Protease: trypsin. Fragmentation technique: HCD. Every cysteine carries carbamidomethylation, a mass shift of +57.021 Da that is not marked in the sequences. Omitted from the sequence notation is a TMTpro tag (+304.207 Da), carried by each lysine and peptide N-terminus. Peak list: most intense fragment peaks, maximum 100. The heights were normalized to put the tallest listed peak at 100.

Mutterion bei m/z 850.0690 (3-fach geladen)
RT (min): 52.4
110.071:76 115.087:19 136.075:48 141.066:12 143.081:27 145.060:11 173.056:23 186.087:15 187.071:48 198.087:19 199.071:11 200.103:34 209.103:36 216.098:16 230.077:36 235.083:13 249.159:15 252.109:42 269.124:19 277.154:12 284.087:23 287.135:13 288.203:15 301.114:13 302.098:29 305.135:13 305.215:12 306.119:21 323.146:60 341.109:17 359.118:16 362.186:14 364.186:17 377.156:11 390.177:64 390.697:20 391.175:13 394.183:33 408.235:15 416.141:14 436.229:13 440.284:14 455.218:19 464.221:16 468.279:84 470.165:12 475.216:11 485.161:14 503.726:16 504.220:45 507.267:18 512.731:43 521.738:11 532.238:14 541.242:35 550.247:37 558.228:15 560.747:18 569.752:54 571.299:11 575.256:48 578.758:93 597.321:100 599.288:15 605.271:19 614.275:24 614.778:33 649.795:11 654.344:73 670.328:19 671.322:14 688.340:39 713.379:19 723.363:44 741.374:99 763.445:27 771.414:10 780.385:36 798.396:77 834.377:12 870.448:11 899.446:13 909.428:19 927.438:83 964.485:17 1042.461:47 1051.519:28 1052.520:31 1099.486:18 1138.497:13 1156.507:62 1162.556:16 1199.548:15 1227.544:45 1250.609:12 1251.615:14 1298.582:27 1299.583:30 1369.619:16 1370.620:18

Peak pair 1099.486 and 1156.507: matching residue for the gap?
A residue mass of 57.021, that of glycine (G), matches the observed gap of 57.021.

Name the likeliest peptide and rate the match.
YEGSGEDGGAAAQSLYIANHAY
Estimated confidence: 99%

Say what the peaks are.
b2: 597.321
b4: 741.374
b1: 468.279
b6: 927.438
b5: 798.396
Imm-H: 110.071
b3: 654.344
y3: 390.177
b9: 1156.507
internal ANH: 323.146
internal EG: 187.071
y5: 575.256
Imm-Y: 136.075
b7: 1042.461
b10: 1227.544
y4: 504.220
b4-H2O: 723.363
internal NH: 252.109
y6: 688.340
b5-H2O: 780.385
internal HA: 209.103
internal DGG: 230.077
internal AQ: 200.103
internal ANHA: 394.183
y9 isotope: 1052.520
b11 isotope: 1299.583
internal GED: 302.098
y9: 1051.519
b11: 1298.582
internal AA: 143.081
internal DG: 173.056
internal GED-H2O: 284.087
internal QS-H2O: 198.087
internal AA-CO: 115.087
internal AQS-H2O: 269.124
a4: 713.379
b6-H2O: 909.428
b12 isotope: 1370.620
b8: 1099.486
y8: 964.485
internal SLY: 364.186
y10-NH3: 1162.556
internal QS: 216.098
internal GEDG: 359.118
b12: 1369.619
internal AN: 186.087
internal LY-CO: 249.159
a10: 1199.548
y5-NH3: 558.228
a1: 440.284
y11 isotope: 1251.615
internal DGGA: 301.114
a6: 899.446
b9-H2O: 1138.497
internal AQS: 287.135
internal IANH: 436.229
y11: 1250.609
internal LY: 277.154
tag ion: 305.215
y7-NH3: 834.377
internal GS: 145.060

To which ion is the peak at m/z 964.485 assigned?
The ion y8 gives the peak at m/z 964.485; it corresponds to the last 8 residues (LYIANHAY), charge 1+.

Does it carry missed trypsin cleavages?
The peptide contains none.

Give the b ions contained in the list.
b1, b2, b3, b4, b5, b6, b7, b8, b9, b10, b11 and b12.